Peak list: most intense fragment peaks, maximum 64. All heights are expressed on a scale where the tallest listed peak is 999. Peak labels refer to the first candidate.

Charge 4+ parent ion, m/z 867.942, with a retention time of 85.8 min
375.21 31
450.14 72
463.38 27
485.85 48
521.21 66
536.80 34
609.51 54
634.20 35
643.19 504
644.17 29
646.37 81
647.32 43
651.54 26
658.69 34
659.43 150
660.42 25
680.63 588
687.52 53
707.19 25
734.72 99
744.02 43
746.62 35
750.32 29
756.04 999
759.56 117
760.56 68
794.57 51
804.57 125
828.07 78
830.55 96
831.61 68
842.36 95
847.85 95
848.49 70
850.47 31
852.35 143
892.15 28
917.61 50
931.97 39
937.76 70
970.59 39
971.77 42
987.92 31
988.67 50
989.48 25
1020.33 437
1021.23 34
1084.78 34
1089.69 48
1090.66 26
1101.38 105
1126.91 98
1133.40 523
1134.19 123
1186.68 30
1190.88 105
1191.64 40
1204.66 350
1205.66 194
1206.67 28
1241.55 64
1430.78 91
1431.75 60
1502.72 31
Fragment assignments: {"463.38": "y_2", "609.51": "y_9^2", "646.37": "b_4", "647.32": "b_4+i", "659.43": "y_4", "660.42": "y_4+i", "680.63": "y_16^3", "687.52": "y_10^2", "746.62": "y_5", "756.04": "y_18^3 or y_11^2", "759.56": "b_5", "760.56": "b_5+i", "804.57": "y_12^2", "830.55": "b_6", "917.61": "b_7", "970.59": "b_8-H2O", "988.67": "b_8", "989.48": "b_8+i", "1020.33": "y_16^2", "1084.78": "y_17^2", "1089.69": "b_9", "1090.66": "b_9+i", "1126.91": "b_19^2", "1133.40": "y_18^2", "1186.68": "b_10-H2O", "1190.88": "y_19^2", "1204.66": "b_10", "1205.66": "b_10+i", "1430.78": "b_12", "1431.75": "b_12+i"}
Best hit: [+229.1629]-DTSLLASATDPEPC[+57.0215]SSPHRPQM[+15.9949]VSPVSK[+229.1629]
Posterior probability: 99%
Calculated mass: 3467.7430 Da; Share of listed intensity explained: 66%; Bonds covered: 15 of 27; Species: Homo sapiens; Measured neutral mass: 3467.739 Da; Order not fixed by the main ion series: D1-L4, P13-S16, P17-H18, P20-V23, P25-V26, S27-K28

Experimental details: Sample organism: Homo sapiens. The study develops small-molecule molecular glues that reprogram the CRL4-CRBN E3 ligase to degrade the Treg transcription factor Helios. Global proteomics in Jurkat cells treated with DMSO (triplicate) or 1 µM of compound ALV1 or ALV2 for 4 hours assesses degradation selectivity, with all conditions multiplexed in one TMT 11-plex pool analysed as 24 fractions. The sample: run type: fraction series; strain: Jurkat; material: cells; health: T-cell acute lymphoblastic leukemia cell line; time: 4 hours; tmt channels: vehicle (DMSO) x3, ALV1 1 µM, ALV2 1 µM; fraction: 24. The protease used was trypsin. Acquisition: CID on Orbitrap Fusion Lumos. Fragment m/z values are accurate only to about 0.5.